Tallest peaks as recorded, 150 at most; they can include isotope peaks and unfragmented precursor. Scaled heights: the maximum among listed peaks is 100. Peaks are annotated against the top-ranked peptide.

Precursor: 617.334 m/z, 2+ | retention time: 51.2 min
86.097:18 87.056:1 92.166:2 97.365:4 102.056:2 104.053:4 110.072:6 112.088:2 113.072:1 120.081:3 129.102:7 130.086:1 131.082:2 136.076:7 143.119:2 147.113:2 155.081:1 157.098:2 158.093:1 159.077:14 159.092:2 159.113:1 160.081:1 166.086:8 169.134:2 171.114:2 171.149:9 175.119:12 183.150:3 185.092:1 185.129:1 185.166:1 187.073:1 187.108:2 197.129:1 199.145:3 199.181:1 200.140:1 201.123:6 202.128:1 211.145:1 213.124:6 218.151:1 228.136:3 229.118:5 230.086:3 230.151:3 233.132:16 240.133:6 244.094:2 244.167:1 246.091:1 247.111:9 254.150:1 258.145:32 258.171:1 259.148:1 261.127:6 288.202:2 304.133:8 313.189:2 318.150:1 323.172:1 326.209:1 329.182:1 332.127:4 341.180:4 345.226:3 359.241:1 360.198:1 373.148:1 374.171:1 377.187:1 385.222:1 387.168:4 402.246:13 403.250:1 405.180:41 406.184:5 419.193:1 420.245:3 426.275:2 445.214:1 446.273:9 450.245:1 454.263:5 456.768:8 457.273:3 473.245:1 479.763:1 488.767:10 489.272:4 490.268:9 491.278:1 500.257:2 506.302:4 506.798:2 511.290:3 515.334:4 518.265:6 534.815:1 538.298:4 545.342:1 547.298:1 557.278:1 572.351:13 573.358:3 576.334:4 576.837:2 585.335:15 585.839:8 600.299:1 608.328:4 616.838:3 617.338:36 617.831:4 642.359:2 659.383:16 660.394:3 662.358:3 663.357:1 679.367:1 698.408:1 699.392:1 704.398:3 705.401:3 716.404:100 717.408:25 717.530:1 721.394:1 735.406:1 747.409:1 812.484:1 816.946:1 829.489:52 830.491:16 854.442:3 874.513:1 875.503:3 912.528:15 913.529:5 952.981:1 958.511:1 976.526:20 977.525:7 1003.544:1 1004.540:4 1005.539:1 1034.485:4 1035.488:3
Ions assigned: y1 +R at 175.119; y2 +L at 288.202; y3 +G at 345.226; y4 +G at 402.246; y5 +I at 515.334; y6 +G at 572.351; y7 +S at 659.383; y8 +G at 716.404; y9 +I at 829.489; y10 +M[Oxidation] at 976.526; y10²⁺ at 488.767; y11²⁺ +V at 538.298; b2 +TG at 159.077; b3 +V at 258.145; b4 +M[Oxidation] at 405.180; b5 +I at 518.265; y1-NH3 at 158.093; y4-NH3 at 385.222; y7-NH3 at 642.359; y10-CH4SO at 912.528; y10-H2O at 958.511; y10-CH4SO²⁺ at 456.768; y10-H2O²⁺ at 479.763; y11-CH4SO²⁺ at 506.302; b3-H2O at 240.133; b4-CH4SO at 341.180; b4-H2O at 387.168; b5-CH4SO at 454.263; b5-H2O at 500.257; b6-CH4SO at 511.290; b6-H2O at 557.278; a2 at 131.082; a3 at 230.151; a4 at 377.187; a5 at 490.268; parent-CH4SO²⁺ at 585.335; parent-H2O²⁺ at 608.328; parent²⁺ at 617.338; internal GV-CO at 129.102; internal IG-CO at 143.119; internal GV at 157.098; internal IG at 171.114; internal GIG at 228.136; internal M[Oxidation]I-CO at 233.132; internal VM[Oxidation] at 247.111; internal M[Oxidation]I at 261.127; internal GVM[Oxidation] at 304.133; internal M[Oxidation]IG at 318.150; internal VM[Oxidation]I at 360.198; imm(L/I) at 86.097; imm(M) at 104.053; imm(R-NH3) at 112.088; b2 M+1 at 160.081; b3 M+1 at 259.148; y4 M+1 at 403.250; b4 M+1 at 406.184; y10-CH4SO²⁺ M+1 at 457.273; y10²⁺ M+1 at 489.272; y6 M+1 at 573.358; parent-CH4SO²⁺ M+1 at 585.839; y8 M+1 at 717.408; y9 M+1 at 830.491; y10-CH4SO M+1 at 913.529; y10 M+1 at 977.525
Putative peptide: TGVM[Oxidation]IGSGIGGLR - 99%
Modified residues: oxidation on M4
Formula: C51H92N16O17S
Explained intensity: 77%
Cleavages seen: 11 of 12
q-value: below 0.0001
Neutral mass: 1232.653 Da

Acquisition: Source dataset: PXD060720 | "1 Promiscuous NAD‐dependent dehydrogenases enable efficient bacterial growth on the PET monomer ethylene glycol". Derived from Paracoccus denitrificans SD1. Experimental condition: material: cells. Peptides were produced with trypsin as the protease. Spectra from Orbitrap Exploris 480, fragmentation method HCD.